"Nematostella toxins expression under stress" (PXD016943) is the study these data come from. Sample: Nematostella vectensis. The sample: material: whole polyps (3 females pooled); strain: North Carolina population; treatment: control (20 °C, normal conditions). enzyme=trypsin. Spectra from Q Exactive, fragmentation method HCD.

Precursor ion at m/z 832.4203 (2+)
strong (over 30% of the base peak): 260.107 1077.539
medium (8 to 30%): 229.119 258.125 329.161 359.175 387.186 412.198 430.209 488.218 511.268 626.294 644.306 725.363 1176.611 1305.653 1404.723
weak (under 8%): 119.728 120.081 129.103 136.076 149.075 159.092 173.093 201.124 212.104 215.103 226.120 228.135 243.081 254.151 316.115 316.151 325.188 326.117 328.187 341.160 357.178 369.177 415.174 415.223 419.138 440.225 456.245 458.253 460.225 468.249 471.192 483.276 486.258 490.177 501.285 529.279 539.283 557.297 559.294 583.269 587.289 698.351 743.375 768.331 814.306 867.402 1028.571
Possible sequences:
  MQVEVPIVSASTC(cam)SR, 90%
Formula: C68H118N20O24S2
Theoretical neutral mass: 1662.8069 Da
Precursor error: +11.5 ppm
Intensity explained: 49%
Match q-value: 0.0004
Measured neutral mass: 1662.826 Da
Peak identities: VE-CO internal = 201.124 | QV internal = 228.135 | VE internal = 229.119 | b2-NH3+ = 243.081 | b2+ = 260.107 | VEV internal = 328.187 | QVE internal = 357.178 | b3+ = 359.175 | QVEV internal = 456.245 | a4+ = 460.225 | b4-NH3+ = 471.192 | b4+ = 488.218 | a5+ = 559.294 | b5+ = 587.289 | y7+ = 768.331 | y8+ = 867.402 | y10+ = 1077.539 | y11+ = 1176.611 | y12+ = 1305.653 | y13+ = 1404.723